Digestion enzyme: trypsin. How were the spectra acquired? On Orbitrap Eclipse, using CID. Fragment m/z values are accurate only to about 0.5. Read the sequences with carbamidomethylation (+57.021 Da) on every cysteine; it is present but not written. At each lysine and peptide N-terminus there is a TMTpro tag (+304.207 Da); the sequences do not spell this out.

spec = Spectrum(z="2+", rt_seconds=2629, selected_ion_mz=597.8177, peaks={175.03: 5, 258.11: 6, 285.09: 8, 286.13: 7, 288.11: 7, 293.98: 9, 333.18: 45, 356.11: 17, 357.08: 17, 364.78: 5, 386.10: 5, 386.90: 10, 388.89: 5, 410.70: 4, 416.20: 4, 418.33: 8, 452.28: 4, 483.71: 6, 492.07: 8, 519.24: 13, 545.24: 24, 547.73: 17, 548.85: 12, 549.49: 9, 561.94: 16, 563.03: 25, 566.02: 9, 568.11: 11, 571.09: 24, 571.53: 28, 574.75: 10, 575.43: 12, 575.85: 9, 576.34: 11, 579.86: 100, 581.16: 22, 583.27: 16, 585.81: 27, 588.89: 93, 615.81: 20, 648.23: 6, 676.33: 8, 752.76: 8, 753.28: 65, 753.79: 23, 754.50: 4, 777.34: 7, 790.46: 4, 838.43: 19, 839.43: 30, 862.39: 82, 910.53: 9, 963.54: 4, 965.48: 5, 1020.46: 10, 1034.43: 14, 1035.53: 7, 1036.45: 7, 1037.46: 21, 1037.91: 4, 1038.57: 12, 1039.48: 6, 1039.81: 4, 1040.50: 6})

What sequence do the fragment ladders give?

The precursor at m/z 597.8177, charge 2+, has a neutral mass of 1193.621 Da.

y series | from C-terminus | start H2O + H+ (19.018):
y1 175.03: +156.01 = R
y3 333.18: +158.15 = a gap consistent with A + S, or G + T
y 777.34: +444.16 = an unassigned stretch
Beyond the last y ion, up to the whole peptide (MH+): 417.29 = L/I with the terminal +304.21

b series, N-terminal residue first, counted from a proton (1.007):
b1 418.33: +417.32 = L/I with the terminal +304.21
b3 676.33: +258.00 = tentatively E + E
b 862.39: +186.06 = a gap consistent with W, or A + D, or E + G, or S + V
b 963.54: +101.15 = T
b 1020.46: +56.92 = G
Step from the last b ion to MH+ less water: 156.16 = R

These singly charged ions give only part of the sequence: L[gap 258.00][gap 186.06]TGR. L stands for leucine or isoleucine, which have the same mass.

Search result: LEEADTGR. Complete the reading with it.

258.00 = EE (calculated 258.085)
186.06 = AD (calculated 186.064)
Calculated mass 1193.621 Da; observed 1193.621 Da.

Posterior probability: 99%
Identified fragments:
y1+ 175.03
y3+ 333.18
b1+ 418.33
y5+ or a2+ 519.24
prec-H2O++ 588.89
b3+ 676.33
y7+ 777.34
b5+ 862.39
b6+ 963.54
b7+ 1020.46